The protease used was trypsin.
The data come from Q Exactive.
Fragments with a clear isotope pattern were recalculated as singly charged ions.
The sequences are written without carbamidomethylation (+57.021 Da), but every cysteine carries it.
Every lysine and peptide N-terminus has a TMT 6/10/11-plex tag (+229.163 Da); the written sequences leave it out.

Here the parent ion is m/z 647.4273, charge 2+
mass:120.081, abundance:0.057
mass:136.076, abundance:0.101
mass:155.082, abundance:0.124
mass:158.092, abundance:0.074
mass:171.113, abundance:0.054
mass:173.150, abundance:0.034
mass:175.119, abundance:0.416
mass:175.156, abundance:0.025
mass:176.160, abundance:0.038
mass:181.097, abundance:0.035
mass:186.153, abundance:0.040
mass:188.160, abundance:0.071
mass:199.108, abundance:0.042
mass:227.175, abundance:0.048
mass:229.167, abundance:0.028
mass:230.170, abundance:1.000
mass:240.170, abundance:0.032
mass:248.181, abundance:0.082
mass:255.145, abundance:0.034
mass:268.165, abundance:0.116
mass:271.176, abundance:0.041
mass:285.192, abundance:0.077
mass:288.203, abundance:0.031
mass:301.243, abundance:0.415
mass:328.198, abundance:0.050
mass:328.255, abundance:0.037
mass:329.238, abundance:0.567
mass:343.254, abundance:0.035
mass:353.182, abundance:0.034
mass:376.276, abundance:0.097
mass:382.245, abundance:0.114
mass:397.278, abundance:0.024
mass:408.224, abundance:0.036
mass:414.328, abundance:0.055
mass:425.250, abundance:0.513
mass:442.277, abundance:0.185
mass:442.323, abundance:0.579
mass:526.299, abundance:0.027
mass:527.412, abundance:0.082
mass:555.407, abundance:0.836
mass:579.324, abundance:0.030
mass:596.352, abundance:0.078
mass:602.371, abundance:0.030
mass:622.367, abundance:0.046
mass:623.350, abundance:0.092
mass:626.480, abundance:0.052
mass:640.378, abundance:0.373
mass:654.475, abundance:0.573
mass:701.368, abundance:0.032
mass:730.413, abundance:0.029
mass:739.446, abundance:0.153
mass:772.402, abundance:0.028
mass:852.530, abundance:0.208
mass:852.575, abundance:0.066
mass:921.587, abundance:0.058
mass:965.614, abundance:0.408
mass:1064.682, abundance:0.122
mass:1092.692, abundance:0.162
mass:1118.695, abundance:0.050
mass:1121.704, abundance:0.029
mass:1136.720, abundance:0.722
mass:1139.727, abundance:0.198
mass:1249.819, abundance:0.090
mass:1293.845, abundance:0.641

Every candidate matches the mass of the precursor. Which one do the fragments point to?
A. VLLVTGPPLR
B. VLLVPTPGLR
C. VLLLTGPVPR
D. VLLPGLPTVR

B, that is, VLLVPTPGLR. b and y ion matches: 10 for A, 12 for B, 7 for C and 7 for D.

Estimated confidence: 0.99
Peak labels:
175.12  y1
288.20  y2
442.28  y4
640.38  y6
739.45  y7
852.53  y8
965.61  y9
329.24  b1
442.32  b2
555.41  b3
654.48  b4
852.58  b6
158.09  y1-NH3
271.18  y2-NH3
328.20  y3-NH3
425.25  y4-NH3
526.30  y5-NH3
622.37  y6-H2O
623.35  y6-NH3
301.24  a1
414.33  a2
527.41  a3
626.48  a4
1293.85  p
155.08  internal PG
171.11  internal GL
181.10  internal PT-H2O
199.11  internal PT
227.18  internal LL
268.17  internal PGL
353.18  internal PTPG
230.17  tag ion